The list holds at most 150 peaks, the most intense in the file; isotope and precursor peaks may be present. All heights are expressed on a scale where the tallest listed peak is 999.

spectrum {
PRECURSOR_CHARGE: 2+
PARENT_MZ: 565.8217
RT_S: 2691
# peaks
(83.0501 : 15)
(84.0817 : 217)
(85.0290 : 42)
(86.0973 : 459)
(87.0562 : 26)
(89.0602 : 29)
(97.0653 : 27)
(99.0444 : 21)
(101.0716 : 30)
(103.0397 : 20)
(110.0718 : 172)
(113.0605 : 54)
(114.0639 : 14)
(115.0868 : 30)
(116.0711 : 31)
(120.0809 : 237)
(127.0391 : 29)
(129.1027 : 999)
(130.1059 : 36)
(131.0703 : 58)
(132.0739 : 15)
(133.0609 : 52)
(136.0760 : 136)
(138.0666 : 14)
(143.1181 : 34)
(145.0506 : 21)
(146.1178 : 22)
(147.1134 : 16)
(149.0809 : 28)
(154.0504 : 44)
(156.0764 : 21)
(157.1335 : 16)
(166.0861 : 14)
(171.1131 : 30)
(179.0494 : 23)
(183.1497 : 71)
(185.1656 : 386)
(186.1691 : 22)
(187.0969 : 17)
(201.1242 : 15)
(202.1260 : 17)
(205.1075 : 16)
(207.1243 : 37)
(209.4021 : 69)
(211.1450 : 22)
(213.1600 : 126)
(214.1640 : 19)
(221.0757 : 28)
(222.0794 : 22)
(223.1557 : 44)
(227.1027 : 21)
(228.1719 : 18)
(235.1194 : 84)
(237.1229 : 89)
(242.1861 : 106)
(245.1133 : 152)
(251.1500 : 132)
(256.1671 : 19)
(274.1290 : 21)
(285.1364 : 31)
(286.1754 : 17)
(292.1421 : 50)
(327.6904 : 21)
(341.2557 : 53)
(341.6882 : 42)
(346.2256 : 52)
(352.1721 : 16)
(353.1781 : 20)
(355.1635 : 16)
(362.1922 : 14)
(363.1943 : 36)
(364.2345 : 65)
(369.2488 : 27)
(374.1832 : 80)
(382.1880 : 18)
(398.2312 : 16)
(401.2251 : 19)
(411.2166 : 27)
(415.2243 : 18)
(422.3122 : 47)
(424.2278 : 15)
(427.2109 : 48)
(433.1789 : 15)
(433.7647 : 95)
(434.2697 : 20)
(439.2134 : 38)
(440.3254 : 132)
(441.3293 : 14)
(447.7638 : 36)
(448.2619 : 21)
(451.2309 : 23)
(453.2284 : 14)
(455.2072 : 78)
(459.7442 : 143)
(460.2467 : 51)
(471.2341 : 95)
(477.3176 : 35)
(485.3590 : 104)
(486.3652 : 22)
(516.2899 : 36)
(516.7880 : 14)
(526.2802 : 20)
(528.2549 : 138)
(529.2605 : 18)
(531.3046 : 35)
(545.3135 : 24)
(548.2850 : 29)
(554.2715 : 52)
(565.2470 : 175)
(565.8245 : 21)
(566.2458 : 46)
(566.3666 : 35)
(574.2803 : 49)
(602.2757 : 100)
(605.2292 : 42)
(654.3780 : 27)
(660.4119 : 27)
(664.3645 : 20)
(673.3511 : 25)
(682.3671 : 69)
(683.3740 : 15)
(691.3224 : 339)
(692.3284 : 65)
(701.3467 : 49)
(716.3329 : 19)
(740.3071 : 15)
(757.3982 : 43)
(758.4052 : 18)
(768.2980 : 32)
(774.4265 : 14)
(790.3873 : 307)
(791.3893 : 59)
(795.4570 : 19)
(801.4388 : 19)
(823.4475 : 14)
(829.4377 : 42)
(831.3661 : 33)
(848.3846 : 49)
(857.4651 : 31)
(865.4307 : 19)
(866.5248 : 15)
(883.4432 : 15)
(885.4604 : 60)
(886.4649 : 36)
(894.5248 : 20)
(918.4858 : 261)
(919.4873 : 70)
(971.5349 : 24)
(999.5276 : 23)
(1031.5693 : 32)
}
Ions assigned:
mz,ion
237.1229,y2
374.1832,y3
471.2341,y4
528.2549,y5
691.3224,y6
790.3873,y7
918.4858,y8
459.7442,y8(2+)
1031.5693,y9
516.2899,y9(2+)
213.1600,b2
341.2557,b3
440.3254,b4
660.4119,b6
894.5248,b8
447.7638,b8(2+)
453.2284,y4-H2O
451.2309,y8-NH3(2+)
422.3122,b4-H2O
185.1656,a2
866.5248,a8
565.8245,precursor(2+)
207.1243,internal PH-CO
228.1719,internal KV
235.1194,internal PH
242.1861,internal LK
285.1364,internal HF
292.1421,internal GPH
382.1880,internal PHF
439.2134,internal GPHF
455.2072,internal YGPH
84.0817,imm(K-NH3)
86.0973,imm(L/I)
110.0718,imm(H)
120.0809,imm(F)
136.0760,imm(Y)
186.1691,a2 iso1
214.1640,b2 iso1
441.3293,b4 iso1
448.2619,b8(2+) iso1
460.2467,y8(2+) iso1
516.7880,y9(2+) iso1
529.2605,y5 iso1
692.3284,y6 iso1
791.3893,y7 iso1
919.4873,y8 iso1
Suggested sequence: VLKVYGPHFA, 99%
Modified residues: none
Molecular formula: C56H83N13O12
Calculated monoisotopic mass: 1129.6284 Da
Precursor error: +0.4 ppm
Bond coverage: 8 of 9
From protein: Glutathione S-transferase F9 (GSTF9, O80852)
Location: 2-11
Protein's organism: Arabidopsis thaliana
Specificity: one end was not made by the enzyme
Order taken from the database: F9-A10

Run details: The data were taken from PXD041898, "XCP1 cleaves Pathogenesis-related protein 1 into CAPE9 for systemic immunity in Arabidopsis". Source species: Arabidopsis thaliana. Experimental condition: material: Leaf; genotype: wild type; treatment: salicylic acid. The enzyme used for digestion was trypsin. Data were collected on Q Exactive HF.